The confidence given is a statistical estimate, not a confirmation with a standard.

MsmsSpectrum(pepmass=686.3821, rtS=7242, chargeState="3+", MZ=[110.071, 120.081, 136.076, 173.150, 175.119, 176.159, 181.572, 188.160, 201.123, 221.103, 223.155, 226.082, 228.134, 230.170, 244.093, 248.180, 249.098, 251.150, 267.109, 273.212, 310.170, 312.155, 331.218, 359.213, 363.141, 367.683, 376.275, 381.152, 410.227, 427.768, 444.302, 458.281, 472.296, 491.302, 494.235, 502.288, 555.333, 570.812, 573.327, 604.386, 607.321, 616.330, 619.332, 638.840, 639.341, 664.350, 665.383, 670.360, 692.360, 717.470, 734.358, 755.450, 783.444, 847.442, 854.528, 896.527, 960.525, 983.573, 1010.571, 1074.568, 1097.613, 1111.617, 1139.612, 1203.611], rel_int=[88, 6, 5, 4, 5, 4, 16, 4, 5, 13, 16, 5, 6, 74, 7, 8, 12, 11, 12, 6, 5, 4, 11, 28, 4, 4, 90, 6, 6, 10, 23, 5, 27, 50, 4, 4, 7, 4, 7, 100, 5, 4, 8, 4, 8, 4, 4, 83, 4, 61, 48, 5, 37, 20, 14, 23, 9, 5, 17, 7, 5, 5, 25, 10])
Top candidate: [TMT6plex]-EIM[Oxidation]DILNEHLLDK[TMT6plex] (prob. 99%)
Formula: C85[13C]8H155N19[15N]2O28S
Explained intensity: 86%
Backbone bonds with an ion: 12 of 12
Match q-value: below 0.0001
Organism: Mus musculus
Residues the ladder does not order: none
Ion assignments: immonium H at 110.071, int HL-CO at 223.155, int NE-H2O at 226.082, int LN at 228.134, intact tag at 230.170, int NE at 244.093, int EH-H2O at 249.098, int HL at 251.150, int EH at 267.109, a1 at 331.218, b1 at 359.213, int NEH-H2O at 363.141, y1 at 376.275, int NEH at 381.152, y5++ at 427.768, a2 at 444.302, b2 at 472.296, y2 at 491.302, int LNEH at 494.235, b3-CH4SO at 555.333, y3 at 604.386, b3 at 619.332, b4-CH4SO at 670.360, y4 at 717.470, b4 at 734.358, b5-CH4SO at 783.444, b5 at 847.442, y5 at 854.528, b6-CH4SO at 896.527, b6 at 960.525, y6 at 983.573, b7-CH4SO at 1010.571, b7 at 1074.568, y7 at 1097.613, b8-CH4SO at 1139.612, b8 at 1203.611

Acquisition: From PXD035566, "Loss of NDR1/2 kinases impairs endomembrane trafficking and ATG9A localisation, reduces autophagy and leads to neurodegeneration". The origin of the sample is Mus musculus. Sample conditions: strain: C57BL/6J background; material: hippocampus; time: postnatal day 20; extract: total proteome (phospho-enrichment flow-through), high-pH reversed-phase fraction; tmt mix: 5 control and 5 Ndr1/2 double knockout hippocampi; fraction: high-pH fraction 4. The digest was prepared with trypsin. Fragmentation by HCD; spectra measured on Orbitrap Eclipse.